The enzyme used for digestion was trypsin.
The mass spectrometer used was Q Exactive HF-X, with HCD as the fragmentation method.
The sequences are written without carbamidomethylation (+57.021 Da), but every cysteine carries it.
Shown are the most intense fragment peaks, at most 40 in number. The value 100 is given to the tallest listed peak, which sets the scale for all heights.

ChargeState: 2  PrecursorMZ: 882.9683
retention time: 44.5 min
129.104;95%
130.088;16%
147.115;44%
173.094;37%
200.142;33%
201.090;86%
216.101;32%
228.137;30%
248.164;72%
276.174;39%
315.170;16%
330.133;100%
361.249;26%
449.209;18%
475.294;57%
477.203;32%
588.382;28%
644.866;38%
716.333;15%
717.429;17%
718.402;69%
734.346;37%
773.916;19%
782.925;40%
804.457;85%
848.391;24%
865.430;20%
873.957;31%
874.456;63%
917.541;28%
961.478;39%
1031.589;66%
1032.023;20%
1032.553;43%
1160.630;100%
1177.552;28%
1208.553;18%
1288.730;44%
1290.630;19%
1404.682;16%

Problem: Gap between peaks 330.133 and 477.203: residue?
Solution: Spacing 147.070 -> phenylalanine (F), residue mass 147.068.

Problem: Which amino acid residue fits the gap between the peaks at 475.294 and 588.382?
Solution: Between the peaks lies a gap of 113.088, matching leucine or isoleucine (L/I), for which the residue mass is 113.084.

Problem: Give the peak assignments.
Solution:
- y1-H2O, 129.104
- y1-NH3, 130.088
- y1, 147.115
- a2, 173.094
- int(NI-CO), 200.142
- b2, 201.090
- int(NI), 228.137
- y2, 248.164
- int(FK), 276.174
- int(NIS), 315.170
- b3, 330.133
- y3, 361.249
- a4, 449.209
- y4, 475.294
- b4, 477.203
- y5, 588.382
- y11++, 644.866
- b6-H2O, 716.333
- y6, 717.429
- y12++, 718.402
- b6, 734.346
- y13-H2O++, 773.916
- y13++, 782.925
- y7, 804.457
- b7, 848.391
- precursor-H2O++, 873.957
- precursor-NH3++, 874.456
- y8, 917.541
- b8, 961.478
- y9, 1031.589
- y10, 1160.630
- b10, 1177.552
- y11, 1288.730
- b11, 1290.630
- b12, 1404.682

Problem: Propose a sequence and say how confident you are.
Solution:
- AEEFKENISEINLTK (confident)

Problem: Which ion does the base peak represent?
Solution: The peak at m/z 330.133 is the ion b3, which here means the first 3 residues (AEE), charge 1+.

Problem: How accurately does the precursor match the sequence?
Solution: Calculated m/z 882.9543 implies an error of +15.8 ppm.

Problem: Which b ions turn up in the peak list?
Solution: b2, b3, b4, b6, b7, b8, b10, b11 and b12.

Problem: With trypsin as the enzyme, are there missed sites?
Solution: Yes, 1: after K5.